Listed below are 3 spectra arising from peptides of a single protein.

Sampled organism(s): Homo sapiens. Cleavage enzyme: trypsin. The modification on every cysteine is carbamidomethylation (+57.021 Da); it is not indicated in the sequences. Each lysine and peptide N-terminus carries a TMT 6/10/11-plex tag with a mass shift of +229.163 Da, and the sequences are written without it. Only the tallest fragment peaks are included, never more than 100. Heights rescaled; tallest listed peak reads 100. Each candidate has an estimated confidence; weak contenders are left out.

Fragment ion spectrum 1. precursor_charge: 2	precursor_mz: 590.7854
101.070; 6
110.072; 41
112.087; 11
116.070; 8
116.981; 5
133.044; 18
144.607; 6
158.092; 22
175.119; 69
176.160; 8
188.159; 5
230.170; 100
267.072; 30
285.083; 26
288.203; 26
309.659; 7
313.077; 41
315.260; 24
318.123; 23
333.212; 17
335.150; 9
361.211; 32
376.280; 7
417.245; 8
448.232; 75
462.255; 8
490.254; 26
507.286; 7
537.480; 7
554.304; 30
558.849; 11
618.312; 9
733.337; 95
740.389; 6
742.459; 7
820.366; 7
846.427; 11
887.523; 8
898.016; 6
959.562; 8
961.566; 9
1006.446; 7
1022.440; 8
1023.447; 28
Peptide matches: {"MEQDLCR": "firm, 98%"}
Annotated peaks:
| m/z | ion |
|---|---|
| 175.119 | y1 |
| 335.150 | y2 |
| 448.232 | y3 |
| 820.366 | y6 |
| 361.211 | b1 |
| 490.254 | b2 |
| 618.312 | b3 |
| 733.337 | b4 |
| 846.427 | b5 |
| 1006.446 | b6 |
| 158.092 | y1-NH3 |
| 318.123 | y2-NH3 |
| 333.212 | a1 |
| 462.255 | a2 |
| 101.070 | immonium Q |
| 112.087 | immonium R-NH3 |
| 133.044 | immonium C(cam) |
| 230.170 | cleaved tag |

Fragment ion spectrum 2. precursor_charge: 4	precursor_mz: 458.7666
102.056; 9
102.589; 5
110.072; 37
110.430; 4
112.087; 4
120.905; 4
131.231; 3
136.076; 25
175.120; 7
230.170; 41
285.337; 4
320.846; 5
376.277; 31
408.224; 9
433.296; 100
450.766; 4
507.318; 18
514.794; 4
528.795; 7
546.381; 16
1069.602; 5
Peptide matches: {"HRYELQETLGK": "firm, 99%"}
Annotated peaks:
| m/z | ion |
|---|---|
| 376.277 | y1 |
| 433.296 | y2 |
| 546.381 | y3 |
| 408.224 | b4²⁺ |
| 528.795 | b6²⁺ |
| 102.056 | immonium E |
| 110.072 | immonium H |
| 112.087 | immonium R-NH3 |
| 136.076 | immonium Y |
| 230.170 | cleaved tag |

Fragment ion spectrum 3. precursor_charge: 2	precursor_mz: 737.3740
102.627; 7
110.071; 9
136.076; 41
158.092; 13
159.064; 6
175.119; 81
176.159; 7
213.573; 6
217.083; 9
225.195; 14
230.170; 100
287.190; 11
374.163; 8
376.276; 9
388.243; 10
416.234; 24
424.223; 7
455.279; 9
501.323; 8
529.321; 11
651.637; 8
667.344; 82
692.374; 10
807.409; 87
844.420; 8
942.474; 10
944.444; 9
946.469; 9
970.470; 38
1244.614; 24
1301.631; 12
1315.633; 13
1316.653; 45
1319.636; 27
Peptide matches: {"GELYDYISER": "firm, 99%"}
Annotated peaks:
| m/z | ion |
|---|---|
| 175.119 | y1 |
| 667.344 | y5 |
| 287.190 | b1 |
| 416.234 | b2 |
| 529.321 | b3 |
| 692.374 | b4 |
| 807.409 | b5 |
| 970.470 | b6 |
| 158.092 | y1-NH3 |
| 374.163 | y3-NH3 |
| 388.243 | a2 |
| 501.323 | a3 |
| 942.474 | a6 |
| 217.083 | internal-SE |
| 136.076 | immonium Y |
| 230.170 | cleaved tag |

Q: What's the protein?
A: NUAK family SNF1-like kinase 1 (NUAK1, O60285).

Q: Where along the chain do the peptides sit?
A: HRYELQETLGK (53-63), GELYDYISER (138-147), MEQDLCR (431-437).

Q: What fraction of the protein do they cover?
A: 4%, that is 28 of 661 residues.